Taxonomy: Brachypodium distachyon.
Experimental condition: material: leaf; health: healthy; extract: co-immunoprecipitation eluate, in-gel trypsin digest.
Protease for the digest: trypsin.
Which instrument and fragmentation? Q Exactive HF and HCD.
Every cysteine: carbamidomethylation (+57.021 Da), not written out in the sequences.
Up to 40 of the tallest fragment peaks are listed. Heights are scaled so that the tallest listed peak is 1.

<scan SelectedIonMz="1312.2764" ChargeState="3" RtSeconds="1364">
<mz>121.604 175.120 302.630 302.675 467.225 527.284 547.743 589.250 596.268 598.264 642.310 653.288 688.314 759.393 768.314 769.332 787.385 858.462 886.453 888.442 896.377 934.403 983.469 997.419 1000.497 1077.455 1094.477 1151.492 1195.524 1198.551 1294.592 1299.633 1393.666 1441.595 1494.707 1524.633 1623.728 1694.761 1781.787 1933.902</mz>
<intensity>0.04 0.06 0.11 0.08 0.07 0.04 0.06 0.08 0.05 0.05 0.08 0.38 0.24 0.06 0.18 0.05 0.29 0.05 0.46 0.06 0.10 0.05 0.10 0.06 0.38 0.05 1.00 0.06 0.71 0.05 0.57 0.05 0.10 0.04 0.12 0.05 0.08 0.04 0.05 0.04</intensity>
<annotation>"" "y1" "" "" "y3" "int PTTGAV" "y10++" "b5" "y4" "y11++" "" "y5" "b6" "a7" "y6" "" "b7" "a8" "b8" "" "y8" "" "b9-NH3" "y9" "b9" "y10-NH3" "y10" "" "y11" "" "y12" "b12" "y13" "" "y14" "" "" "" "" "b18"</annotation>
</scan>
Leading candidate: KEDTDVVVNPTTGAVDEYGYSAETVVTPTGADGEYER
Match confidence: confident
Other contenders: none in contention
Elemental formula: C168H256N42O67; Calculated mass: 3933.7916 Da; Error: +4.0 ppm; Explained intensity: 87%; Bonds covered: 19 of 36; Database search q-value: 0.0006; From protein: Abscisic stress ripening (LOC100844019, I1IN83); Residues: 14-50; Residues the ladder does not order: K1-D5, P10-T12, G13-Y18, G19-E23, G30-A31, Y35-E36